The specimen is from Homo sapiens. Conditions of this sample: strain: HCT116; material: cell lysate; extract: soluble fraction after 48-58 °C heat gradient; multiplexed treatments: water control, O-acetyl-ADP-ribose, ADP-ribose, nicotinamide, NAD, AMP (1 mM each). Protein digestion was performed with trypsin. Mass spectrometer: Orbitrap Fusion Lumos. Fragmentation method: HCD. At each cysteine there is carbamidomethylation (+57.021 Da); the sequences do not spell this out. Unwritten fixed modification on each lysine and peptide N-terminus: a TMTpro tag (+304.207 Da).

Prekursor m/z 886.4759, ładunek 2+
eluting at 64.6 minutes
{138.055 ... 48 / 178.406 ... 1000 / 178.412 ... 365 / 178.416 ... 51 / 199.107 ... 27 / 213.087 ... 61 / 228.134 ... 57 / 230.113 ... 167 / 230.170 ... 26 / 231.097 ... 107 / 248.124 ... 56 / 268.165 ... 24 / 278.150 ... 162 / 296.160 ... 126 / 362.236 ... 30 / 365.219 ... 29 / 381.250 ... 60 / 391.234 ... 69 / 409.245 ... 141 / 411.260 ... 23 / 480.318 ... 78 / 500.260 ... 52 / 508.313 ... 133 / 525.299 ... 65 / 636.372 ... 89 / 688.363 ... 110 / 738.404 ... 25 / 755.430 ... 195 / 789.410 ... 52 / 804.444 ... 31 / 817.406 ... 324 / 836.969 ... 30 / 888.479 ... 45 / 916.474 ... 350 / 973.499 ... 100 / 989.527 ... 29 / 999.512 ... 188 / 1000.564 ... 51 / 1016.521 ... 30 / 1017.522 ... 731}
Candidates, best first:
- GYYEVTPPTLVQT	very high, 99%
Modified residues: only the fixed ones | Error: +0.4 ppm | Intensity explained: 61% | Bonds covered: 7 of 12 | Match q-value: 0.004 | Taxon: Homo sapiens | Observed mass: 1770.937 Da | Order not fixed by the main ion series: P7-V11, Q12-T13
Ion assignments:
- y_2 +QT, 248.124
- y_7, 755.430
- b_1 +G, 362.236
- b_2 +Y, 525.299
- b_3 +Y, 688.363
- b_4 +E, 817.406
- b_5 +V, 916.474
- b_6 +T, 1017.522
- y_2-H2O, 230.113
- y_2-NH3, 231.097
- y_7-NH3, 738.404
- b_6-H2O, 999.512
- a_4, 789.410
- a_5, 888.479
- a_6, 989.527
- internal-TP, 199.107
- internal-VQ, 228.134
- internal-TPP-H2O, 278.150
- internal-TPP, 296.160
- internal-PPTL, 409.245
- internal-PTLV, 411.260
- internal-PPTLV, 508.313
- internal-PPTLVQ, 636.372